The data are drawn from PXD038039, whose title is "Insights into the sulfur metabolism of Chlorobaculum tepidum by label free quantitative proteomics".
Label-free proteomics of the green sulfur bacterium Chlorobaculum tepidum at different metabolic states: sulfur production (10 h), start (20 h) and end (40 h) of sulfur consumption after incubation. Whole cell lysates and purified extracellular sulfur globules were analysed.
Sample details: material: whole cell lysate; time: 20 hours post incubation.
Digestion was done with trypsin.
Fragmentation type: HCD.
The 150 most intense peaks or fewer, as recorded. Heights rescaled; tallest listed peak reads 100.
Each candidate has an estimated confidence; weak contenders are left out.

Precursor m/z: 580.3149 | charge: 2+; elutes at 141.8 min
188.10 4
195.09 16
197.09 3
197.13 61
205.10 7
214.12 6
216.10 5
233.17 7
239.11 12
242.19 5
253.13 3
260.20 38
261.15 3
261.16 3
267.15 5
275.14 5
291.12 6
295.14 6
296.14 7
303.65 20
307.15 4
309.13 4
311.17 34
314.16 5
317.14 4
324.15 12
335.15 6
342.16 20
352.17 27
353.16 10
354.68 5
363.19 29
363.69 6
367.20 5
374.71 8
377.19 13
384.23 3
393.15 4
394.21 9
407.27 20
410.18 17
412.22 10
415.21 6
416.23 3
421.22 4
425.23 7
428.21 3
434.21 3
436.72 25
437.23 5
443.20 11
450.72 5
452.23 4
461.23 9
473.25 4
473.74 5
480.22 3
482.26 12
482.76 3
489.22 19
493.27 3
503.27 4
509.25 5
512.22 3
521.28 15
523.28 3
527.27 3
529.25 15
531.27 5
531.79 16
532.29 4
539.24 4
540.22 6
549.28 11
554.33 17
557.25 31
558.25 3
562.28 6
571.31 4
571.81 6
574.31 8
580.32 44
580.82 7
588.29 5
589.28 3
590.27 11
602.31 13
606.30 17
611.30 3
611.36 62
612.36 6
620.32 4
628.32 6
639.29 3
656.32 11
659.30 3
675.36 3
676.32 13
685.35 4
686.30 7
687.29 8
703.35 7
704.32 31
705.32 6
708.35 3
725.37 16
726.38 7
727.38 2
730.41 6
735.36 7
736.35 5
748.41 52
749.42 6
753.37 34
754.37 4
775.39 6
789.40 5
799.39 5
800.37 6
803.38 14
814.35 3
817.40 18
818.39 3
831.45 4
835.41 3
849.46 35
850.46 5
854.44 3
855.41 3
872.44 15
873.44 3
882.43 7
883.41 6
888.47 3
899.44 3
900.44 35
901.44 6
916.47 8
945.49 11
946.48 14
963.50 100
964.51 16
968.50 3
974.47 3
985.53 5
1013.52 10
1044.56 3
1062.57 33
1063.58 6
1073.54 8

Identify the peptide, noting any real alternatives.
PVNTHGFFLK (prob. 0.99)

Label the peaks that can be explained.
260.20 y2 | 407.27 y3 | 554.33 y4 | 611.36 y5 | 748.41 y6 | 374.71 y6 2+ | 849.46 y7 | 425.23 y7 2+ | 963.50 y8 | 482.26 y8 2+ | 1062.57 y9 | 531.79 y9 2+ | 197.13 b2 | 311.17 b3 | 412.22 b4 | 549.28 b5 | 275.14 b5 2+ | 606.30 b6 | 303.65 b6 2+ | 753.37 b7 | 377.19 b7 2+ | 900.44 b8 | 450.72 b8 2+ | 1013.52 b9 | 242.19 y2-H2O | 831.45 y7-H2O | 416.23 y7-H2O 2+ | 945.49 y8-H2O | 946.48 y8-NH3 | 473.25 y8-H2O 2+ | 473.74 y8-NH3 2+ | 1044.56 y9-H2O | 523.28 y9-NH3 2+ | 394.21 b4-H2O | 531.27 b5-H2O | 588.29 b6-H2O | 589.28 b6-NH3 | 295.14 b6-NH3 2+ | 735.36 b7-H2O | 736.35 b7-NH3 | 882.43 b8-H2O | 883.41 b8-NH3 | 384.23 a4 | 521.28 a5 | 725.37 a7 | 872.44 a8 | 985.53 a9 | 571.31 precursor-H2O 2+ | 571.81 precursor-NH3 2+ | 580.32 precursor 2+ | 188.10 int NT-CO | 195.09 int HG | 205.10 int GF | 214.12 int VN | 216.10 int NT | 233.17 int FL-CO | 239.11 int TH | 261.16 int FL | 296.14 int THG | 335.15 int NTH-H2O | 342.16 int HGF | 352.17 int GFF | 353.16 int NTH | 410.18 int NTHG | 443.20 int THGF | 452.23 int VNTH | 489.22 int HGFF | 482.76 y8 2+ 13C | 532.29 y9 2+ 13C | 580.82 precursor 2+ 13C | 612.36 y5 13C | 726.38 a7 13C | 727.38 a7 13C2 | 749.42 y6 13C | 754.37 b7 13C | 850.46 y7 13C | 873.44 a8 13C | 901.44 b8 13C | 964.51 y8 13C | 1063.58 y9 13C

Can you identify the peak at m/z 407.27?
That peak, m/z 407.27, is y3: the last 3 residues (FLK), charge 1+.

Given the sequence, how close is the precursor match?
Theory gives m/z 580.3166; the error is then -2.9 ppm.